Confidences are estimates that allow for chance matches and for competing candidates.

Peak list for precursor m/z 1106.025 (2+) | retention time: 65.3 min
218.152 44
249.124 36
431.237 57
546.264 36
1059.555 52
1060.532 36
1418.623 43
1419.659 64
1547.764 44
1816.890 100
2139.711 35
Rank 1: TFM[Oxidation]PTAKDEDWTLIDAGQR
P(correct): 0.60
Close rivals: n/a
Matched peaks:
431.237	y4
546.264	y5
1059.555	y9
249.124	b2

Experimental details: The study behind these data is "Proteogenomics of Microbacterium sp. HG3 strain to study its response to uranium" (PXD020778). Taxon: Microbacterium sp. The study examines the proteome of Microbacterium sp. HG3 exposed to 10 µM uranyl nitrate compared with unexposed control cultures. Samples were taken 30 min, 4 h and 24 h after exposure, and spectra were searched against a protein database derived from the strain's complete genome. Recorded for this sample: strain: HG3. Cleaved with trypsin. The measurements were made on Q Exactive HF.